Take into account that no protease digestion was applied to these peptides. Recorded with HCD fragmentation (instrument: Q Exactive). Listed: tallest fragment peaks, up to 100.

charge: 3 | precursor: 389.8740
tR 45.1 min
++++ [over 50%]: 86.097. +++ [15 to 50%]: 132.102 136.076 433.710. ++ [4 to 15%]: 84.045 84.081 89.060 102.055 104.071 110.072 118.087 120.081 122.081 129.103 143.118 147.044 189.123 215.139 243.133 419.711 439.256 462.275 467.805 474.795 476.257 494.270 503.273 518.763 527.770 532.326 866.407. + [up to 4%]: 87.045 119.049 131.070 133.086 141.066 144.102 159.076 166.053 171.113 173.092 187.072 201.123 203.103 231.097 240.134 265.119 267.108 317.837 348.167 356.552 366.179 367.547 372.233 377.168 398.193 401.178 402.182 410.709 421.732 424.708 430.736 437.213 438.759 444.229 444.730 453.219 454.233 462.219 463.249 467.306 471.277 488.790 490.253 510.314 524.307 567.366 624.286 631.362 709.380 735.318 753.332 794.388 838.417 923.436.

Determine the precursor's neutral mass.
First m/z − 1.00728, then × 3: 1166.600 Da.

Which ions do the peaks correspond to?
132.102 y1 +L, 189.123 y2 +G, 463.249 y9²⁺, 527.770 y10²⁺ +E, 243.133 b2 +IE, 398.193 b7²⁺, 866.407 b8 +A, 433.710 b8²⁺, 490.253 b9²⁺ +I, 518.763 b10²⁺ +G, 171.113 y2-H2O, 424.708 b8-H2O²⁺, 215.139 a2, 838.417 a8, 84.045 immonium E-H2O, 86.097 immonium L/I, 102.055 immonium E, 110.072 immonium H

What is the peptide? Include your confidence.
IEDSHRGAIGL
Reliability: very strong

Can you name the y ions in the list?
y1, y2, y9 and y10.